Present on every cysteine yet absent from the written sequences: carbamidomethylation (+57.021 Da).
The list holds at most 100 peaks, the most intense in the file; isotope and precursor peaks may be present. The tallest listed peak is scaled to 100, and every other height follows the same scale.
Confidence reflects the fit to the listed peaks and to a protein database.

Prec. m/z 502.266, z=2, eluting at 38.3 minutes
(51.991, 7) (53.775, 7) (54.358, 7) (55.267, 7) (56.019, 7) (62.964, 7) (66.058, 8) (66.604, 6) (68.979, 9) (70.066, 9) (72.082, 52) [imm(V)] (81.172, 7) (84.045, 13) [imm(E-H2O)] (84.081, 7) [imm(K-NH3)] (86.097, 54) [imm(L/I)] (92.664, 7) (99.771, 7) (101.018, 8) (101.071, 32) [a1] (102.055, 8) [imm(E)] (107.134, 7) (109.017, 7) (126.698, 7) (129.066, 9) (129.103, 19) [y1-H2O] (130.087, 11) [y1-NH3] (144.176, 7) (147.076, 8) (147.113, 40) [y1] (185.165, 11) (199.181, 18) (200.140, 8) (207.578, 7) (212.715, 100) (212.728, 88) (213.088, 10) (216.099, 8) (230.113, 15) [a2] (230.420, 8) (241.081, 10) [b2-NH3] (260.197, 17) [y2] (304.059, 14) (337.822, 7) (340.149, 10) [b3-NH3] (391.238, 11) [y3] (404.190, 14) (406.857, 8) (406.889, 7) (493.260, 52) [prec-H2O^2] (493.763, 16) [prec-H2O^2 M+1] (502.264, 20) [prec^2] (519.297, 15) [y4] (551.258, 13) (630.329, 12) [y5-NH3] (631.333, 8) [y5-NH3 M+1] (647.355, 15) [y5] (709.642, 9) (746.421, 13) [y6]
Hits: {"QEVQQMLK": "99%"}
Molecular formula: C42H74N12O14S
Bond coverage: 6 of 7
Protein match: alcohol dehydrogenase (NADP(+)) (CNAG_02903, J9VHW0)
Protein positions: 303-310
Protein's organism: Cryptococcus neoformans
Measured neutral mass: 1002.517 Da

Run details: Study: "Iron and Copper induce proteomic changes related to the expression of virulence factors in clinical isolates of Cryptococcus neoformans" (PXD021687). Material from Cryptococcus neoformans VNI was analysed. The sample: strain: clinical isolate 2807 (VNI); material: cytoplasmic protein extract of yeast cells; medium: minimal medium. The protease used was trypsin. Spectra from Q Exactive HF.